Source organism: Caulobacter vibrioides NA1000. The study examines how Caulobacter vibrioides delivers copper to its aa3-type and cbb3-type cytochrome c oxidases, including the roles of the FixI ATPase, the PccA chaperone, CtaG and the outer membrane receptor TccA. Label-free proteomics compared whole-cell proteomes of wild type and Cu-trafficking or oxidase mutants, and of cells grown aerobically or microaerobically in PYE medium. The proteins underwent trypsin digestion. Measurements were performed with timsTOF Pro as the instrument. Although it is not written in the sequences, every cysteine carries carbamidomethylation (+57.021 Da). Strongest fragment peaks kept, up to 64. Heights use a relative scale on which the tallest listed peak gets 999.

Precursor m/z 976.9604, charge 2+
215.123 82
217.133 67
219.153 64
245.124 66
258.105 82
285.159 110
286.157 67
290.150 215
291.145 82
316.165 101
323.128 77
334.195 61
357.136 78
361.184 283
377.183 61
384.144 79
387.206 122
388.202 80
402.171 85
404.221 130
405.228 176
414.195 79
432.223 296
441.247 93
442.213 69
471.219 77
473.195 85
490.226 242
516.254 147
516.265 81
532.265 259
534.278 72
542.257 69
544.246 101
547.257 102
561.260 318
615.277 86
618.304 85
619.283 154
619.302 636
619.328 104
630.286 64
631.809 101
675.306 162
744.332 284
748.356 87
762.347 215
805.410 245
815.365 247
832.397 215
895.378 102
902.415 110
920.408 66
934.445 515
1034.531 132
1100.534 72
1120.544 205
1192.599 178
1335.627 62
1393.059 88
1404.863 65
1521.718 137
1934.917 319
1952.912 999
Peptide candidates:
1) FAAAAEGGSASVESVSGADAAK	99%
Chemical formula: C81H129N23O33
Theoretical neutral mass: 1951.9123 Da
Explained intensity: 56%
Source protein: Electron transfer flavoprotein subunit alpha (CCNA_00763, A0A0H3C7R1)
Location: 152-173
Taxon: Caulobacter vibrioides
Observed mass: 1951.906 Da
Fragment assignments:
* 290.150 = b3
* 361.184 = b4
* 404.221 = y4
* 432.223 = b5
* 532.265 = y6
* 561.260 = b6
* 619.302 = y7
* 675.306 = b8
* 744.332 = b9-H2O
* 762.347 = b9
* 805.410 = y9
* 815.365 = b10-H2O
* 832.397 = y19^2
* 902.415 = b11-H2O
* 920.408 = b11
* 934.445 = y10
* 1120.544 = y12
* 1335.627 = y15
* 1521.718 = y17
* 1952.912 = precursor